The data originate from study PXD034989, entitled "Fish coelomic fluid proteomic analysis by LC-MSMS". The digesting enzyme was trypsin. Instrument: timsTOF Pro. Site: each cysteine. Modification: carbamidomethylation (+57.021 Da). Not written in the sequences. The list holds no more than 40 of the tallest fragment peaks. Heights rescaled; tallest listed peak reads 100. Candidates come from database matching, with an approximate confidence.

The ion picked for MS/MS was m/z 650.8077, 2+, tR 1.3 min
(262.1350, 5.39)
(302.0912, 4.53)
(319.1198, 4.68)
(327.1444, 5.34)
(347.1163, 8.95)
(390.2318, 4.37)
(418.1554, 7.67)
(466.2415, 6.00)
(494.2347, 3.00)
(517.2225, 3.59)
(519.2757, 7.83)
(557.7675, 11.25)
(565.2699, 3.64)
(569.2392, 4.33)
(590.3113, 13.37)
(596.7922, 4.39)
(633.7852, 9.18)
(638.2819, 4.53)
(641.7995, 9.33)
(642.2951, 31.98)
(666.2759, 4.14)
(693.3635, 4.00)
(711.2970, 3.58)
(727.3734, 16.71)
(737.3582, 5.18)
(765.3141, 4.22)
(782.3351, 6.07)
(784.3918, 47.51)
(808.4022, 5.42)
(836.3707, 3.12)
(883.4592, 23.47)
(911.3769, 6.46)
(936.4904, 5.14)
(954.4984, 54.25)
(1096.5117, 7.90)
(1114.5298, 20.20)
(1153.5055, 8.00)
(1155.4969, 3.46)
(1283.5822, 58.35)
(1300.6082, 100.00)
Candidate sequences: {"WCAVGHAEKDK": "secure"}
Mods: only the fixed ones
Calculated mass: 1299.6030 Da
Explained intensity: 76%
Bonds covered: 9 of 10
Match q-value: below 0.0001
Neutral mass: 1299.601 Da
Annotated peaks:
ion	m/z
y2	262.1350
a2	319.1198
b2	347.1163
y3	390.2318
b3	418.1554
internal HAEK	466.2415
b4	517.2225
y4	519.2757
y10^2	557.7675
b10-17^2	569.2392
y5	590.3113
parent-18^2	641.7995
parent-17^2	642.2951
b6	711.2970
y6	727.3734
b7	782.3351
y7	784.3918
y8	883.4592
b8	911.3769
y9-18	936.4904
y9	954.4984
y10-18	1096.5117
y10	1114.5298
parent	1300.6082